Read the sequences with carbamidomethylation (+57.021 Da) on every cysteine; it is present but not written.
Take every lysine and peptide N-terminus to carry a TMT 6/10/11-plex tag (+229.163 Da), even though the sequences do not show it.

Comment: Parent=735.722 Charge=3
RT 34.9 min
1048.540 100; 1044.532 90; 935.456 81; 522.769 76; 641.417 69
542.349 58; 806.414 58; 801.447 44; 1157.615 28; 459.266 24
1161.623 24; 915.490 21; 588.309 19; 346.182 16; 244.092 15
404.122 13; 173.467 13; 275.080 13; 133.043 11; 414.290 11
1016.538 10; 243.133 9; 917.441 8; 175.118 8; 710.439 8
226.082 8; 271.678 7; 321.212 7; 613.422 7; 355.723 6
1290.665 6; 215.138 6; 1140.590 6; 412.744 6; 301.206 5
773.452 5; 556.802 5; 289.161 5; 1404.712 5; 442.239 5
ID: ALQVCNEIIEAFELGNR
Confidence: 0.99
Chemical formula: C93[13C]4H158N25[15N]O30S
Monoisotopic mass: 2204.1462 Da
Cleavages seen: 15 of 16
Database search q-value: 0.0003
Organism: Chaetomium thermophilum
Measured neutral mass: 2204.144 Da
Marked peaks: 1048.540 y9, 1044.532 b7, 935.456 y8, 641.417 b4, 542.349 b3, 806.414 y7, 801.447 b5, 1157.615 b8, 459.266 y4, 1161.623 y10, 915.490 b6, 588.309 y5, 346.182 y3, 244.092 int NE, 404.122 int CNE, 275.080 int CN, 133.043 immonium C(cam), 414.290 b2, 1016.538 a7, 243.133 int EI, 917.441 y8-H2O, 175.118 y1, 226.082 int NE-H2O, 613.422 a4, 1290.665 y11, 215.138 int EI-CO, 1140.590 b8-NH3, 301.206 b1, 773.452 a5, 289.161 y2, 1404.712 y12, 442.239 y4-NH3

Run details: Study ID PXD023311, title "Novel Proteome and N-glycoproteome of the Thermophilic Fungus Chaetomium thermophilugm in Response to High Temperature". organism=Thermochaetoides thermophila. Conditions of this sample: strain: CGMCC 3.17990; material: mycelium; medium: CCM medium; time: 3 days growth; temperature: 30, 50 and 55 °C mixed in one TMT set; fraction: 4. The digestion used trypsin. Instrument = Q Exactive Plus; fragmentation = HCD.